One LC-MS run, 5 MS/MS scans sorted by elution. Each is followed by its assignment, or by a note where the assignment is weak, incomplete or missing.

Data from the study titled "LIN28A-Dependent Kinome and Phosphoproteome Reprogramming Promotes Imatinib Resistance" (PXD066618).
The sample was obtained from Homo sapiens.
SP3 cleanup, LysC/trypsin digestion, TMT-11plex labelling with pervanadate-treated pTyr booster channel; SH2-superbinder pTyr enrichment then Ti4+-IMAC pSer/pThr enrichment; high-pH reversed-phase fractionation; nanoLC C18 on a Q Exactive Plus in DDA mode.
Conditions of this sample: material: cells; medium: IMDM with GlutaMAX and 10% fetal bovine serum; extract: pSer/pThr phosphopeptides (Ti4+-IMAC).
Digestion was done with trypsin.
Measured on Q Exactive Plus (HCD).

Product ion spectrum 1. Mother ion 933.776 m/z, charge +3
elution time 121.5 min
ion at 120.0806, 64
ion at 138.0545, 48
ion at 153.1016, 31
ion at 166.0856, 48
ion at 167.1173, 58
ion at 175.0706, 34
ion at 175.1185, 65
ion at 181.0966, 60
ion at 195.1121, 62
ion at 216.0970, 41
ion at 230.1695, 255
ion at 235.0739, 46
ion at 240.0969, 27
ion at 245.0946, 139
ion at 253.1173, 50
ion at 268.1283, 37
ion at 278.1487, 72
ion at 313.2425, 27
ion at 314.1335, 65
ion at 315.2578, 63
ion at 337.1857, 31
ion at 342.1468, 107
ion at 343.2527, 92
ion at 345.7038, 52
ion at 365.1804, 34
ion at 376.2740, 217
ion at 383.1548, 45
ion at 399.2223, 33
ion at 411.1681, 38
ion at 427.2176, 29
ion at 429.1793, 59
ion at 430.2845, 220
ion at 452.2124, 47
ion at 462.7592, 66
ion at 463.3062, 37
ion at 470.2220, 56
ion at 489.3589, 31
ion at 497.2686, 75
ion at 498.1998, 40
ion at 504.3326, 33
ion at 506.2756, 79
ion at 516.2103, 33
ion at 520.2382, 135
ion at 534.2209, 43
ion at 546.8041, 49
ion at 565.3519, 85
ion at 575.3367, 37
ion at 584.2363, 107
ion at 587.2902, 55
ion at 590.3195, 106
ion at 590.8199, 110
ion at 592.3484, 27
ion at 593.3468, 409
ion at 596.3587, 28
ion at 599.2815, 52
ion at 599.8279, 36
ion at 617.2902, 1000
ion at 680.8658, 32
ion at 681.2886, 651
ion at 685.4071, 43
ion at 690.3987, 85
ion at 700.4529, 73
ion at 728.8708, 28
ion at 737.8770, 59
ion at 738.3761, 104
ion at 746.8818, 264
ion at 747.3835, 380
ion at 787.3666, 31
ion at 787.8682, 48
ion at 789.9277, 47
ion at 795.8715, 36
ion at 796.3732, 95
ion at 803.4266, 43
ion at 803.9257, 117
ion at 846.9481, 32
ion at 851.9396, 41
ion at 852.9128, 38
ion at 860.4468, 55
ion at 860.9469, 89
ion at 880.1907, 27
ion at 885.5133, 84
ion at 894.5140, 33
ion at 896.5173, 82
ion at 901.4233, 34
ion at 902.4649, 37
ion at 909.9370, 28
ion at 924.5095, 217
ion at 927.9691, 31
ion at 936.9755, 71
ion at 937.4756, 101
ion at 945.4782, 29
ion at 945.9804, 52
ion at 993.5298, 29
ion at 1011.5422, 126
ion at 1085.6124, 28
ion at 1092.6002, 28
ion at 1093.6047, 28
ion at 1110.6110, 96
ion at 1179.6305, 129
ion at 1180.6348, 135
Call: (tmt)-LSYPPHSVS(ph)PTDINTSLPPM(ox)SSF
Reliability: high
Competing matches: nothing close
Peak labels:
- 120.08: imm F
- 166.09: y1
- 230.17: whole tag
- 253.12: y2
- 314.13: int(PTD)
- 315.26: a1
- 342.15: int(PPM(ox))
- 343.25: b1
- 399.22: int(TSLP)
- 427.22: int(PTDI)
- 429.18: int(PPM(ox)S)
- 430.28: b2
- 462.76: b6 2+
- 497.27: b7-H2O 2+
- 506.28: b7 2+
- 516.21: int(PPM(ox)SS)
- 520.24: y5-CH4SO
- 546.80: b8-H2O 2+
- 565.35: a3
- 575.34: b3-H2O
- 584.24: y5
- 590.32: b9-H3PO4 2+
- 590.82: b9-H3PO4 2+ 13C
- 593.35: b3
- 617.29: y6-CH4SO
- 681.29: y6
- 690.40: b4
- 746.88: b12-H3PO4 2+
- 747.38: b12-H3PO4 2+ 13C
- 795.87: b12 2+
- 803.43: b13-H3PO4 2+
- 860.45: b14-H3PO4 2+
- 860.95: b14-H3PO4 2+ 13C
- 896.52: a6
- 924.51: b6
- 993.53: b7-H2O
- 1011.54: b7
- 1092.60: b8-H2O
- 1093.60: b8-H2O 13C
- 1110.61: b8
- 1179.63: b9-H3PO4
- 1180.63: b9-H3PO4 13C

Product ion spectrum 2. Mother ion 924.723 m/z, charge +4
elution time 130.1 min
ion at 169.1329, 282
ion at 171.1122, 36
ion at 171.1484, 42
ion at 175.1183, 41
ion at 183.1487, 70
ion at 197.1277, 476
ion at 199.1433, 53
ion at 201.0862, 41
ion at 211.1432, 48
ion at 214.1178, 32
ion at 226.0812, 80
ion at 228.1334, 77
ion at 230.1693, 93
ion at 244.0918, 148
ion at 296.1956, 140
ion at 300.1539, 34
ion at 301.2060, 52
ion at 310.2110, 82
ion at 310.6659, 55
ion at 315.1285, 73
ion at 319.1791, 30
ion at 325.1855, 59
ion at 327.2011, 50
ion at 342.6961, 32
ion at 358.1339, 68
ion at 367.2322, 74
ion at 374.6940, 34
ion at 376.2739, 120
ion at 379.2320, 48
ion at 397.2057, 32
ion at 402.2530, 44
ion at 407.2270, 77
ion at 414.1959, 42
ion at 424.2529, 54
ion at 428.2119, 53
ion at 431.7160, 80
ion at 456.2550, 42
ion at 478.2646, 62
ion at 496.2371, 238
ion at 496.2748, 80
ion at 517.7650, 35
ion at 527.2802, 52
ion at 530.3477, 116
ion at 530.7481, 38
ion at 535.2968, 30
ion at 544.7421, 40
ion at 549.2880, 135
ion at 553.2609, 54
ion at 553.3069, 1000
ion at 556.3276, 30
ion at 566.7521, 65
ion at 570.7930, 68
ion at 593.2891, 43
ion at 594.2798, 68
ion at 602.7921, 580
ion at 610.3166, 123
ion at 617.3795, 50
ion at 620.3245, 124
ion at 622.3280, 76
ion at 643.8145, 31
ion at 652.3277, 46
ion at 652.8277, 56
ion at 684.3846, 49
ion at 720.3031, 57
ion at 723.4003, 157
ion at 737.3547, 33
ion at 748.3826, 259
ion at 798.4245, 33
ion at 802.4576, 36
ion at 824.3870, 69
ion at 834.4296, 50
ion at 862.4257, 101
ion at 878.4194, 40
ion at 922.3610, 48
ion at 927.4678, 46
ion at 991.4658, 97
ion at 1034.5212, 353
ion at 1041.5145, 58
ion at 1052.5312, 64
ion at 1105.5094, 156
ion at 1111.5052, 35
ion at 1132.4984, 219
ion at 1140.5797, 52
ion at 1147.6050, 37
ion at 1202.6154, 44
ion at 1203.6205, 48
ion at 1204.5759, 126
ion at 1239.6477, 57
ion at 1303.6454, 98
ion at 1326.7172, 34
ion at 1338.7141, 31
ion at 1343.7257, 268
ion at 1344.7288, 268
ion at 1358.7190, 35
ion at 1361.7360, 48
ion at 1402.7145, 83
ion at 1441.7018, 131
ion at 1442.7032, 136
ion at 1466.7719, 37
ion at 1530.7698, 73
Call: (tmt)-ATM(ox)AQNENVVVQPVVAENIPVIPLSDS(ph)PPPSR with an M+2 precursor
Reliability: fairly high
Competing matches: nothing close
Peak labels:
- 175.12: y1
- 230.17: whole tag
- 296.20: int(PVV)
- 300.15: int(VAE)
- 301.21: b1
- 310.21: int(IPV)
- 315.13: int(AEN)
- 325.19: int(VQP)
- 327.20: int(VVQ)
- 358.13: int(NEN)
- 367.23: int(PVVA)
- 402.25: b2
- 414.20: int(VAEN)
- 424.25: int(VVQP)
- 428.21: int(AENI)
- 456.26: y4
- 496.27: int(PVVAE)
- 517.77: y10-H3PO4 2+
- 535.30: y5-H2O
- 549.29: b3
- 553.31: y5
- 556.33: b4-CH4SO
- 566.75: y10 2+
- 610.32: int(PVVAEN)
- 620.32: b4
- 622.33: y6-H3PO4
- 684.38: b5-CH4SO
- 720.30: y6
- 737.35: y7-H3PO4
- 748.38: b5
- 798.42: b6-CH4SO
- 824.39: y8-H3PO4
- 834.43: a6
- 862.43: b6
- 922.36: y8
- 927.47: b7-CH4SO
- 991.47: b7
- 1034.52: y10-H3PO4
- 1041.51: b8-CH4SO
- 1105.51: b8
- 1132.50: y10
- 1140.58: b9-CH4SO
- 1147.61: y11-H3PO4
- 1204.58: b9
- 1239.65: b10-CH4SO
- 1303.65: b10
- 1338.71: b11-CH4SO
- 1343.73: y13-H3PO4
- 1344.73: y13-H3PO4 13C
- 1402.71: b11
- 1441.70: y13
- 1442.70: y13 13C
- 1466.77: b12-CH4SO
- 1530.77: b12

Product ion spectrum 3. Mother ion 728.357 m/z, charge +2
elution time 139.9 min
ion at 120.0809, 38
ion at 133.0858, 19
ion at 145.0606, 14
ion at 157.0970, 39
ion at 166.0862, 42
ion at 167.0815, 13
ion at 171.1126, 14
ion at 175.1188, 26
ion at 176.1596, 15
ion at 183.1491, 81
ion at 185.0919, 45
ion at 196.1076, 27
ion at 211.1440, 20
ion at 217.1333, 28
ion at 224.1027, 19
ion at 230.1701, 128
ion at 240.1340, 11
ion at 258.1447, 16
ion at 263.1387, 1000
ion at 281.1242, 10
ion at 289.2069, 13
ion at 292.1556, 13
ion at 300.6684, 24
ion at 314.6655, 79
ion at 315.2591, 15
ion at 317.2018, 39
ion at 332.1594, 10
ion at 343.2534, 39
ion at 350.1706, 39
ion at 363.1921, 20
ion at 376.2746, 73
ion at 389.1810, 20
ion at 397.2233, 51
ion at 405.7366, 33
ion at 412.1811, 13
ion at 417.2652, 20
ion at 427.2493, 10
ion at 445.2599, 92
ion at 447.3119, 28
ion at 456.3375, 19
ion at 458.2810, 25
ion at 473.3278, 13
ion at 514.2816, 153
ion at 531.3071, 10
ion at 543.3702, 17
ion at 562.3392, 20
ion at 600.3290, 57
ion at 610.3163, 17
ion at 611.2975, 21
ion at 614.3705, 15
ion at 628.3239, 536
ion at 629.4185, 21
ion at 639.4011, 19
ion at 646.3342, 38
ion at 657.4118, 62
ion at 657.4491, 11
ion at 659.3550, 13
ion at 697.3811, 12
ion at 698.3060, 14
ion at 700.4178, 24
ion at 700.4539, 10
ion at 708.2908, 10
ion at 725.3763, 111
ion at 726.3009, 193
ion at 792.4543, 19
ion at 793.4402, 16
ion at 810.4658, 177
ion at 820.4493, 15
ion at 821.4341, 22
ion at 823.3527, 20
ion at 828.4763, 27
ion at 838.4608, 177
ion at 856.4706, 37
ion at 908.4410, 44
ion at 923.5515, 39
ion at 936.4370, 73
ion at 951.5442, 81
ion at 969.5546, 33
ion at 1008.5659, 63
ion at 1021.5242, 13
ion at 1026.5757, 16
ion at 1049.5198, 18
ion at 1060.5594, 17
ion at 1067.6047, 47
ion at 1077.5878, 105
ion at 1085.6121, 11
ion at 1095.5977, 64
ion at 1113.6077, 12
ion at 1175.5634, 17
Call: (tmt)-SQS(ph)NPILGSPF
Reliability: high
Competing matches: nothing close
Peak labels:
- 120.08: imm F
- 145.06: int(GS)
- 157.10: int(SP-CO)
- 166.09: y1
- 167.08: int(SP-H2O)
- 171.11: int(LG)
- 183.15: int(PI-CO)
- 185.09: int(SP)
- 211.14: int(PI)
- 230.17: whole tag
- 240.13: int(LGS-H2O)
- 258.14: int(LGS)
- 263.14: y2
- 289.21: a1
- 317.20: b1
- 332.16: y3-H2O
- 350.17: y3
- 389.18: y4-H2O
- 417.27: a2
- 427.25: b2-H2O
- 445.26: b2
- 514.28: b3-H3PO4
- 628.32: b4-H3PO4
- 698.31: a4
- 708.29: b4-H2O
- 725.38: b5-H3PO4
- 726.30: b4
- 823.35: b5
- 838.46: b6-H3PO4
- 908.44: a6
- 936.44: b6
- 951.54: b7-H3PO4
- 1008.57: b8-H3PO4
- 1021.52: a7
- 1049.52: b7
- 1095.60: b9-H3PO4
- 1175.56: b9-H2O

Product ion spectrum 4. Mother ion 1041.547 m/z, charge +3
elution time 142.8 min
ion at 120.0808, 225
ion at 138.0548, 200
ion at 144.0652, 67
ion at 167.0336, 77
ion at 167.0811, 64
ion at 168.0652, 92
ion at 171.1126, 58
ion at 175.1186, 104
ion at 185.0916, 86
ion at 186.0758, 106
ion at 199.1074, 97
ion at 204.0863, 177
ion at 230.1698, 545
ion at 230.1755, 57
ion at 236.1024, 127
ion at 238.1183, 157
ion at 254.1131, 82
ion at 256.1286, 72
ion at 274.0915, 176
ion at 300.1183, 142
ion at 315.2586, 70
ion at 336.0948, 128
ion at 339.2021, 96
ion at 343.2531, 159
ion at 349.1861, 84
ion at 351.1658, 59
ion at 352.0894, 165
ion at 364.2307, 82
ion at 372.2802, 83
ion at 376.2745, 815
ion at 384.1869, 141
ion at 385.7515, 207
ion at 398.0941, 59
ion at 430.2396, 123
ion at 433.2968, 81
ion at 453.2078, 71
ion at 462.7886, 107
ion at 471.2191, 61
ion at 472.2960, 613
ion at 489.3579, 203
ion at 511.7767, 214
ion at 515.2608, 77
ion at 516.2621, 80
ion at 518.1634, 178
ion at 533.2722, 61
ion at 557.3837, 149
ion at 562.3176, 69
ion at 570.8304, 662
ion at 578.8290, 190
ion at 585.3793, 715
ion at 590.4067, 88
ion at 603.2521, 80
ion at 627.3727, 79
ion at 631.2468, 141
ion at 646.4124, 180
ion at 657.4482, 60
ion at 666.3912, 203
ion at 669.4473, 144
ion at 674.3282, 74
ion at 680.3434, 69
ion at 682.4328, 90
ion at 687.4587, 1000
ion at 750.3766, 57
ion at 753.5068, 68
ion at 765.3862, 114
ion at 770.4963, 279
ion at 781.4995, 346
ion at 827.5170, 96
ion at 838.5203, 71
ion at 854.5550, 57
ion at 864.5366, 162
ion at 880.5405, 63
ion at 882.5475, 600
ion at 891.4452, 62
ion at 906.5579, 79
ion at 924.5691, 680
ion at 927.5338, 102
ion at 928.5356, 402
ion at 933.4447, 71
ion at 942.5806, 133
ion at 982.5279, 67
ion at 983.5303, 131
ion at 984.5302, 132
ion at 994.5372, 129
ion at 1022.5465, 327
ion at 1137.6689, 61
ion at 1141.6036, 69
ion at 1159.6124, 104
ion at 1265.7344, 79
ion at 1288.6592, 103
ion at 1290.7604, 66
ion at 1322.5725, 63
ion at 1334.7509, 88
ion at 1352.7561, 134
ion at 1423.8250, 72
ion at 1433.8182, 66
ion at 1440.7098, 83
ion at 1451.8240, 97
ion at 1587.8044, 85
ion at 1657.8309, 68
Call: (tmt)-IEIPVTPTGQSVPSS(ph)PSIPGT(ph)PTLK(tmt) with an M+1 precursor
Reliability: low
Competing matches: (tmt)-IEIPVTPTGQSVPSSPS(ph)IPGT(ph)PTLK(tmt) with an M+1 precursor, very low; (tmt)-IEIPVTPTGQSVPS(ph)SPSIPGT(ph)PTLK(tmt) with an M+1 precursor, very low
Localization is not certain.
Peak labels (first sequence):
- 167.08: int(PS-H2O)
- 171.11: int(TP-CO)
- 185.09: int(PS)
- 199.11: int(TP)
- 230.17: whole tag
- 238.12: int(PTG-H2O)
- 256.13: int(PTG)
- 315.26: a1
- 336.09: int(PGT(ph))
- 343.25: b1
- 352.09: int(PSS(ph))
- 376.27: y1
- 384.19: int(PTGQ)
- 385.75: y5-H3PO4 2+
- 462.79: y7-H3PO4 2+
- 471.22: int(PTGQS)
- 472.30: b2
- 489.36: y2
- 511.78: y7 2+
- 557.38: a3
- 585.38: b3
- 590.41: y3
- 669.45: y4-H2O
- 682.43: b4
- 687.46: y4
- 753.51: a5
- 770.50: y5-H3PO4
- 781.50: b5
- 827.52: y6-H3PO4
- 854.56: a6
- 864.54: b6-H2O
- 882.55: b6
- 924.57: y7-H3PO4
- 1022.55: y7
- 1137.67: b9
- 1265.73: b10
- 1334.75: b11-H2O
- 1352.76: b11
- 1423.83: a12
- 1433.82: b12-H2O
- 1451.82: b12

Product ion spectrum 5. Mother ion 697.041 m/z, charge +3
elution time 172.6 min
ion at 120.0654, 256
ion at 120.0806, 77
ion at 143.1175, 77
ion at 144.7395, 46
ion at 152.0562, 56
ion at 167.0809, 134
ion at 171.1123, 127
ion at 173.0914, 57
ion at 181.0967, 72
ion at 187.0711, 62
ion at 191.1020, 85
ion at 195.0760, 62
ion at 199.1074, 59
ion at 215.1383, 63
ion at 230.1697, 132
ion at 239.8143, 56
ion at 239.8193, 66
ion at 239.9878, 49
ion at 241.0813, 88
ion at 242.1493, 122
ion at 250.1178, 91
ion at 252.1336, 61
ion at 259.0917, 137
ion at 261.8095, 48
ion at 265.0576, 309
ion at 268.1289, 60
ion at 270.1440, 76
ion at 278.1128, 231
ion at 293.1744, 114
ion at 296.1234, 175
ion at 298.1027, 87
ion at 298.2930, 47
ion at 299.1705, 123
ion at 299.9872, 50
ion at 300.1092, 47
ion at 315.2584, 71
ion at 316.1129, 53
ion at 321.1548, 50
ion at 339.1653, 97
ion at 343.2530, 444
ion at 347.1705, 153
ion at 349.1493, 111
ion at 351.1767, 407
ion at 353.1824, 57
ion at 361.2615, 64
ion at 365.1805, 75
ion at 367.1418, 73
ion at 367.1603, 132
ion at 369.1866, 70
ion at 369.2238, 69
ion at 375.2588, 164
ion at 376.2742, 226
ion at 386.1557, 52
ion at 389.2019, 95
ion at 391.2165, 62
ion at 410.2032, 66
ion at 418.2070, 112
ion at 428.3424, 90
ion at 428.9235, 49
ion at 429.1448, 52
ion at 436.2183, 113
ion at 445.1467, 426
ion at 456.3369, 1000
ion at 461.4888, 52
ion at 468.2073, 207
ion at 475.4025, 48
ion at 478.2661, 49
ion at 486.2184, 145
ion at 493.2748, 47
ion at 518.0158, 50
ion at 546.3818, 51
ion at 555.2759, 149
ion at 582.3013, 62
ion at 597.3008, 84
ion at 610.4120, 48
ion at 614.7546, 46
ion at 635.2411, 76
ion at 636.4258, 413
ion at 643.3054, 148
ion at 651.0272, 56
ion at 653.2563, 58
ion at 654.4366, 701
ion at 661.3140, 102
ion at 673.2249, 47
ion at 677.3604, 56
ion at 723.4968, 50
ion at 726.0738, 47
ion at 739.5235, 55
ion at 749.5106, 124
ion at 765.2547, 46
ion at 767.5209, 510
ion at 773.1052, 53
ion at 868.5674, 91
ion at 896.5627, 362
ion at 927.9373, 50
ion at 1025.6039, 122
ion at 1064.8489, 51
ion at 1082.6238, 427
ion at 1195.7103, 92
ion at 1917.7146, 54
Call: (tmt)-IIPTLEEGLQLPS(ph)PTAT
Reliability: fairly high
Competing matches: nothing close
Peak labels:
- 120.07: y1
- 143.12: int(GL-CO)
- 171.11: int(GL)
- 173.09: y2-H2O
- 181.10: int(PT-H2O)
- 187.07: int(EG)
- 191.10: y2
- 199.11: int(PT)
- 215.14: int(TL)
- 230.17: whole tag
- 241.08: int(EE-H2O)
- 242.15: int(LQ)
- 252.13: int(PTA-H2O)
- 259.09: int(EE)
- 265.06: int(PS(ph))
- 270.14: int(PTA)
- 298.10: int(EEG-H2O)
- 299.17: int(GLQ)
- 315.26: a1
- 316.11: int(EEG)
- 343.25: b1
- 389.20: y4
- 428.34: a2
- 456.34: b2
- 555.28: y6-H3PO4
- 635.24: y6-H2O
- 636.43: b4-H2O
- 653.26: y6
- 654.44: b4
- 739.52: a5
- 749.51: b5-H2O
- 767.52: b5
- 868.57: a6
- 896.56: b6
- 1025.60: b7
- 1082.62: b8
- 1195.71: b9